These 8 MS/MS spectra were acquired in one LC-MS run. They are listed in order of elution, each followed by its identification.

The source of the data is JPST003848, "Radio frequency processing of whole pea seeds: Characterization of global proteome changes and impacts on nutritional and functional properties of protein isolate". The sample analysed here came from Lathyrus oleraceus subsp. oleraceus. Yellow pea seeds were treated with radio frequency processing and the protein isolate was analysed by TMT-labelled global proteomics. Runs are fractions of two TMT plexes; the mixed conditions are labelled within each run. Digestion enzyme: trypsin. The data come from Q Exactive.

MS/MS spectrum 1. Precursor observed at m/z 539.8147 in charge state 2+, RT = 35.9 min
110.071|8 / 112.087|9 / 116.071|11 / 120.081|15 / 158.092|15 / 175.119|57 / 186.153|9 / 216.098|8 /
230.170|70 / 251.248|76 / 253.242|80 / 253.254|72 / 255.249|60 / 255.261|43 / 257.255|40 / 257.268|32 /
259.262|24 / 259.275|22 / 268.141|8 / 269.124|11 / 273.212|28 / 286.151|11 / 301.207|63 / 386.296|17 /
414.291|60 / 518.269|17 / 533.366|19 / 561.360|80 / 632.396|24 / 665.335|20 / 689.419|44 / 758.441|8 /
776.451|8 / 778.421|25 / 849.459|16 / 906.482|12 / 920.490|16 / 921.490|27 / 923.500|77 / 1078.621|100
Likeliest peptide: (tmt)-ALFAGSQR
Probability: 0.99
Competing matches: n/a
Calculated monoisotopic mass: 1077.6134 Da
Assignments:
110.071|8 ? / 112.087|9 immonium R-NH3 / 116.071|11 ? / 120.081|15 immonium F / 158.092|15 y1-NH3 / 175.119|57 y1 / 186.153|9 ? / 216.098|8 internal-AGS /
230.170|70 intact tag / 251.248|76 ? / 253.242|80 ? / 253.254|72 ? / 255.249|60 ? / 255.261|43 ? / 257.255|40 ? / 257.268|32 ? /
259.262|24 ? / 259.275|22 ? / 268.141|8 ? / 269.124|11 ? / 273.212|28 a1 / 286.151|11 y2-NH3 / 301.207|63 b1 / 386.296|17 a2 /
414.291|60 b2 / 518.269|17 y5 / 533.366|19 a3 / 561.360|80 b3 / 632.396|24 b4 / 665.335|20 y6 / 689.419|44 b5 / 758.441|8 b6-H2O /
776.451|8 b6 / 778.421|25 y7 / 849.459|16 ? / 906.482|12 ? / 920.490|16 ? / 921.490|27 ? / 923.500|77 ? / 1078.621|100 prec

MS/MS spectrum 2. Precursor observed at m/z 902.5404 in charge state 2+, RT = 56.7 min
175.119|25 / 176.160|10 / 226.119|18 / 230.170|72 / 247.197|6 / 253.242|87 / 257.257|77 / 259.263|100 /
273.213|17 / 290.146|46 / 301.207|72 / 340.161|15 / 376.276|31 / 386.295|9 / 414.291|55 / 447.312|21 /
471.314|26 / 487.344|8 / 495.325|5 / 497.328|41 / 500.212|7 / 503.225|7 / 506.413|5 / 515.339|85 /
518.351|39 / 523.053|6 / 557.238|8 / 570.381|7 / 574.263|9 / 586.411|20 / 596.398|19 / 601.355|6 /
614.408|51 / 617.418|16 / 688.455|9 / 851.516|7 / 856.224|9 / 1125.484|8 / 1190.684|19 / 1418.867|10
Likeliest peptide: (tmt)-ALTVPQNYAVAAK(tmt)
Probability: 0.99
Competing matches: n/a
Calculated monoisotopic mass: 1803.0660 Da
Assignments:
175.119|25 ? / 176.160|10 ? / 226.119|18 internal-PQ / 230.170|72 intact tag / 247.197|6 ? / 253.242|87 ? / 257.257|77 ? / 259.263|100 ? /
273.213|17 a1 / 290.146|46 ? / 301.207|72 b1 / 340.161|15 internal-PQN / 376.276|31 y1 / 386.295|9 a2 / 414.291|55 b2 / 447.312|21 y2 /
471.314|26 ? / 487.344|8 a3 / 495.325|5 ? / 497.328|41 b3-H2O / 500.212|7 ? / 503.225|7 internal-PQNY / 506.413|5 ? / 515.339|85 b3 /
518.351|39 y3 / 523.053|6 ? / 557.238|8 ? / 570.381|7 ? / 574.263|9 internal-PQNYA / 586.411|20 a4 / 596.398|19 b4-H2O / 601.355|6 ? /
614.408|51 b4 / 617.418|16 y4 / 688.455|9 y5 / 851.516|7 y6 / 856.224|9 ? / 1125.484|8 ? / 1190.684|19 ? / 1418.867|10 ?

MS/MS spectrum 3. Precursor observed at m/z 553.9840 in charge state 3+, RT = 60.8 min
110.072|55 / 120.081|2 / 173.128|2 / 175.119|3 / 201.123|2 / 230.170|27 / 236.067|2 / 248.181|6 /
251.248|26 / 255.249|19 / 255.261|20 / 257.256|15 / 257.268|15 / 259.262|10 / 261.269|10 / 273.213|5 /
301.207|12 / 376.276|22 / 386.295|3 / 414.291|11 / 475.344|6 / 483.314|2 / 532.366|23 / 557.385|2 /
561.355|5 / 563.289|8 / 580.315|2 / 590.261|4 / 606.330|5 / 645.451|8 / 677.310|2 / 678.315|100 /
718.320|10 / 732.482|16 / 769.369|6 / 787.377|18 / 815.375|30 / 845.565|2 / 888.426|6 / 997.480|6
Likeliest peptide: [+229.1629]-AIC[+45.9877]DHLSLGVK[+229.1629]
Probability: 0.90
Competing matches: n/a
Assignments:
110.072|55 immonium H / 120.081|2 ? / 173.128|2 internal-LS-CO / 175.119|3 ? / 201.123|2 internal-LS / 230.170|27 intact tag / 236.067|2 ? / 248.181|6 ? /
251.248|26 ? / 255.249|19 ? / 255.261|20 ? / 257.256|15 ? / 257.268|15 ? / 259.262|10 ? / 261.269|10 ? / 273.213|5 a1 /
301.207|12 b1 / 376.276|22 y1 / 386.295|3 a2 / 414.291|11 b2 / 475.344|6 y2 / 483.314|2 ? / 532.366|23 y3 / 557.385|2 ? /
561.355|5 ? / 563.289|8 b3 / 580.315|2 ? / 590.261|4 ? / 606.330|5 ? / 645.451|8 y4 / 677.310|2 ? / 678.315|100 b4 /
718.320|10 ? / 732.482|16 y5 / 769.369|6 ? / 787.377|18 a5 / 815.375|30 b5 / 845.565|2 y6 / 888.426|6 ? / 997.480|6 b7-H2O

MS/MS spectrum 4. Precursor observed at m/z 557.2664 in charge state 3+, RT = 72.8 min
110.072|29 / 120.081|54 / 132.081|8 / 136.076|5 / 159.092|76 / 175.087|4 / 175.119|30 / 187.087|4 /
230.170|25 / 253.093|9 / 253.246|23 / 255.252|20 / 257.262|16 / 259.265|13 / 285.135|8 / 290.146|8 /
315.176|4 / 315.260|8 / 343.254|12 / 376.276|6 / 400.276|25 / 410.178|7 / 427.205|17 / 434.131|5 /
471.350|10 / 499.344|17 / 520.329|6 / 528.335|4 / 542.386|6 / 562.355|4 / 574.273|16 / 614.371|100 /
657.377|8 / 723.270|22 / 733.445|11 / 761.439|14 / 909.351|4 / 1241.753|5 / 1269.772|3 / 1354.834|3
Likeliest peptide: [+229.1629]-LGVDFWC[+45.9877]FHDR
Probability: 0.90
Competing matches: n/a
Assignments:
110.072|29 immonium H / 120.081|54 immonium F / 132.081|8 ? / 136.076|5 ? / 159.092|76 immonium W / 175.087|4 ? / 175.119|30 y1 / 187.087|4 ? /
230.170|25 intact tag / 253.093|9 internal-HD / 253.246|23 ? / 255.252|20 ? / 257.262|16 ? / 259.265|13 ? / 285.135|8 internal-FH / 290.146|8 y2 /
315.176|4 ? / 315.260|8 a1 / 343.254|12 b1 / 376.276|6 ? / 400.276|25 b2 / 410.178|7 y3-NH3 / 427.205|17 y3 / 434.131|5 internal-C[+45.9877]FH /
471.350|10 a3 / 499.344|17 b3 / 520.329|6 ? / 528.335|4 ? / 542.386|6 ? / 562.355|4 ? / 574.273|16 y4 / 614.371|100 b4 /
657.377|8 ? / 723.270|22 y5 / 733.445|11 a5 / 761.439|14 b5 / 909.351|4 y6 / 1241.753|5 ? / 1269.772|3 ? / 1354.834|3 ?

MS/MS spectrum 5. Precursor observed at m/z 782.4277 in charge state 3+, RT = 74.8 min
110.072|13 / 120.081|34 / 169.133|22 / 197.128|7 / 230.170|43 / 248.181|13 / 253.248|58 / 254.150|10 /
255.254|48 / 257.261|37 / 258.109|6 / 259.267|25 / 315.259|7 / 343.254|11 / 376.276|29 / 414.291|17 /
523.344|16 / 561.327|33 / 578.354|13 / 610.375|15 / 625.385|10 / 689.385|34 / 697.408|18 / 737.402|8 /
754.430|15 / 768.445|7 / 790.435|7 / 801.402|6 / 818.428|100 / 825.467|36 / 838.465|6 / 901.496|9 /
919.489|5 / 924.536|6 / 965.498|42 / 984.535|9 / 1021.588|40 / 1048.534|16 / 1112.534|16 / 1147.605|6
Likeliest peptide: (tmt)-LAM(ox)QEFM(ox)VLPVGASSFK(tmt)
Probability: 0.99
Competing matches: n/a
Calculated monoisotopic mass: 2344.2577 Da
Assignments:
110.072|13 ? / 120.081|34 immonium F / 169.133|22 internal-PV-CO / 197.128|7 internal-PV / 230.170|43 intact tag / 248.181|13 ? / 253.248|58 ? / 254.150|10 internal-PVG /
255.254|48 ? / 257.261|37 ? / 258.109|6 internal-QE / 259.267|25 ? / 315.259|7 a1 / 343.254|11 b1 / 376.276|29 y1 / 414.291|17 b2 /
523.344|16 y2 / 561.327|33 b3 / 578.354|13 ? / 610.375|15 y3 / 625.385|10 b4-CH4SO / 689.385|34 b4 / 697.408|18 y4 / 737.402|8 ? /
754.430|15 b5-CH4SO / 768.445|7 y5 / 790.435|7 a5 / 801.402|6 b5-NH3 / 818.428|100 b5 / 825.467|36 y6 / 838.465|6 ? / 901.496|9 b6-CH4SO /
919.489|5 ? / 924.536|6 y7 / 965.498|42 b6 / 984.535|9 ? / 1021.588|40 y8 / 1048.534|16 b7-CH4SO / 1112.534|16 b7 / 1147.605|6 b8-CH4SO

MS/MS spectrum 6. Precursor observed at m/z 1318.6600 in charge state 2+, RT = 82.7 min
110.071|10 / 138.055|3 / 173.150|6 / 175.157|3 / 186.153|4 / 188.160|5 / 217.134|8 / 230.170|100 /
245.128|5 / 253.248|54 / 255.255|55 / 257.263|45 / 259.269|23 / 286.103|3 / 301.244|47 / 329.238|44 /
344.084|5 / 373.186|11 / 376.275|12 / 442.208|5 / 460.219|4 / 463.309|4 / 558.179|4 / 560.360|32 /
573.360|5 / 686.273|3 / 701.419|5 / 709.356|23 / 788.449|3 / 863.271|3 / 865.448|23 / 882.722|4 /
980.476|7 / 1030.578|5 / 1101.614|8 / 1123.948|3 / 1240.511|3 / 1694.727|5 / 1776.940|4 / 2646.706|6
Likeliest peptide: [+229.1629]-VPFQSLEALGC[+45.9877]HVDGVC[+45.9877]PSK[+229.1629]
Probability: 0.90
Competing matches: n/a
Assignments:
110.071|10 immonium H / 138.055|3 ? / 173.150|6 ? / 175.157|3 ? / 186.153|4 ? / 188.160|5 ? / 217.134|8 ? / 230.170|100 intact tag /
245.128|5 ? / 253.248|54 ? / 255.255|55 ? / 257.263|45 ? / 259.269|23 ? / 286.103|3 ? / 301.244|47 a1 / 329.238|44 b1 /
344.084|5 internal-GC[+45.9877]H / 373.186|11 internal-PFQ / 376.275|12 y1 / 442.208|5 ? / 460.219|4 internal-PFQS / 463.309|4 y2 / 558.179|4 ? / 560.360|32 y3 /
573.360|5 b3 / 686.273|3 ? / 701.419|5 b4 / 709.356|23 y4 / 788.449|3 b5 / 863.271|3 ? / 865.448|23 y6 / 882.722|4 ? /
980.476|7 y7 / 1030.578|5 b7 / 1101.614|8 b8 / 1123.948|3 ? / 1240.511|3 ? / 1694.727|5 ? / 1776.940|4 ? / 2646.706|6 ?

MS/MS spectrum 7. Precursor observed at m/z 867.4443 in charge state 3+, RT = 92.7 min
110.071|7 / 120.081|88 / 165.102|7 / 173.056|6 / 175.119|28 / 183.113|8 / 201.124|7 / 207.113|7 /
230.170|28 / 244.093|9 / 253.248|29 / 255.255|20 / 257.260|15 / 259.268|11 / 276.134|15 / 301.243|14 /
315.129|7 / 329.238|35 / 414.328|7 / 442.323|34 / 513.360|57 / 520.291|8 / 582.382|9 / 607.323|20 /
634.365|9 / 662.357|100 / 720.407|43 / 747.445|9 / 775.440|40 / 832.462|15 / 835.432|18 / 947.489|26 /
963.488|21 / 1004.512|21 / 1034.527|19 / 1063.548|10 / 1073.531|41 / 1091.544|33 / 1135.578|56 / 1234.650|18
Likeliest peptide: [+229.1629]-VIAC[+45.9877]IGDGSFQVTAQDISTMIR
Probability: 0.90
Competing matches: n/a
Assignments:
110.071|7 ? / 120.081|88 immonium F / 165.102|7 ? / 173.056|6 internal-GD / 175.119|28 y1 / 183.113|8 internal-VT-H2O / 201.124|7 internal-VT / 207.113|7 ? /
230.170|28 intact tag / 244.093|9 internal-QD / 253.248|29 ? / 255.255|20 ? / 257.260|15 ? / 259.268|11 ? / 276.134|15 internal-FQ / 301.243|14 a1 /
315.129|7 internal-AQD / 329.238|35 b1 / 414.328|7 a2 / 442.323|34 b2 / 513.360|57 b3 / 520.291|8 y4 / 582.382|9 ? / 607.323|20 y5 /
634.365|9 a4 / 662.357|100 b4 / 720.407|43 y6 / 747.445|9 a5 / 775.440|40 b5 / 832.462|15 b6 / 835.432|18 y7 / 947.489|26 b7 /
963.488|21 y8 / 1004.512|21 b8 / 1034.527|19 y9 / 1063.548|10 a9 / 1073.531|41 b9-H2O / 1091.544|33 b9 / 1135.578|56 y10 / 1234.650|18 y11

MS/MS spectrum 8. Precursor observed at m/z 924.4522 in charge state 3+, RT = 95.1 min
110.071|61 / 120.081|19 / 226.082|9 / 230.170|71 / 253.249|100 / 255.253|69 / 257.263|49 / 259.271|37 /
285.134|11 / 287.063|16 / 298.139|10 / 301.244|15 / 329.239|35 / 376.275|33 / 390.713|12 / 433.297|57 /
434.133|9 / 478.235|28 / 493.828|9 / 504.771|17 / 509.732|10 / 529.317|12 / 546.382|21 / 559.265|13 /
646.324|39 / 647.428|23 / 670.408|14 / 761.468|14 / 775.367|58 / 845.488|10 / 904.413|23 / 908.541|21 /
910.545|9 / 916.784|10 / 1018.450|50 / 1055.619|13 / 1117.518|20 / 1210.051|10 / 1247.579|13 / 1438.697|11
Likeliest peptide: [+229.1629]-VC[+45.9877]PAEENVEAIC[+45.9877]HFFNTIGK[+229.1629]
Probability: 0.90
Competing matches: n/a
Assignments:
110.071|61 immonium H / 120.081|19 immonium F / 226.082|9 ? / 230.170|71 intact tag / 253.249|100 ? / 255.253|69 ? / 257.263|49 ? / 259.271|37 ? /
285.134|11 internal-HF / 287.063|16 internal-C[+45.9877]H / 298.139|10 internal-PAE / 301.244|15 a1 / 329.239|35 b1 / 376.275|33 y1 / 390.713|12 ? / 433.297|57 y2 /
434.133|9 internal-C[+45.9877]HF / 478.235|28 b2 / 493.828|9 ? / 504.771|17 ? / 509.732|10 ? / 529.317|12 ? / 546.382|21 y3 / 559.265|13 ? /
646.324|39 b4 / 647.428|23 y4 / 670.408|14 ? / 761.468|14 y5 / 775.367|58 b5 / 845.488|10 ? / 904.413|23 b6 / 908.541|21 y6 /
910.545|9 ? / 916.784|10 ? / 1018.450|50 b7 / 1055.619|13 y7 / 1117.518|20 b8 / 1210.051|10 ? / 1247.579|13 ? / 1438.697|11 ?